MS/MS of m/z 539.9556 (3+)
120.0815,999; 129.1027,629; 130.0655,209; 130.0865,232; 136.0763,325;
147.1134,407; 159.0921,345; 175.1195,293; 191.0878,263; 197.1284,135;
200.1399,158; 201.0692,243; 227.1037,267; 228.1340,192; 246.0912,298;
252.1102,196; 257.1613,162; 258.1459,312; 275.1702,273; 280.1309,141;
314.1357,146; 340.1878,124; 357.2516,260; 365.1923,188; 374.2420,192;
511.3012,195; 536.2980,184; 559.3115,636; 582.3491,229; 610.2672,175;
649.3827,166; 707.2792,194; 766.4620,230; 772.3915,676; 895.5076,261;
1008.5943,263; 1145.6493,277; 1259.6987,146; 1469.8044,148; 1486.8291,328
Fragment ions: y(1)-H2O = 129.1027, y(1)-NH3 = 130.0865, y(1) = 147.1134, b(2) = 246.0912, y(2)-H2O = 257.1613, y(2)-NH3 = 258.1459, y(2) = 275.1702, internal LNH = 365.1923, y(3) = 374.2420, y(4) = 511.3012, y(5) = 582.3491, b(5) = 610.2672, y(7) = 766.4620, y(8) = 895.5076, y(9) = 1008.5943, y(10) = 1145.6493, y(11) = 1259.6987, y(13)-NH3 = 1469.8044, y(13) = 1486.8291
Sequence: MNLNHLEAIAHVQK (firm, 99%)
PTMs: none
Chemical formula: C70H116N22O20S
Error: -0.4 ppm
Share of listed intensity explained: 45%
Bonds covered: 12 of 13
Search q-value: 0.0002
Measured neutral mass: 1616.845 Da

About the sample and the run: The sample was sourced from Streptomyces rimosus subsp. rimosus. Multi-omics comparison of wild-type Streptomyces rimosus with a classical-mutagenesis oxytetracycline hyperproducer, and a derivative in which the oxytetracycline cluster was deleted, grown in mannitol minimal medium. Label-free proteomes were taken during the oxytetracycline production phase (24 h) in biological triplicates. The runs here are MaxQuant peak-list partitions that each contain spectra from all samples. Sample conditions: material: cells. The protease used was trypsin. Measured on Q Exactive HF. The peak lists were processed by MaxQuant, which moves fragments of known charge to their 1+ m/z.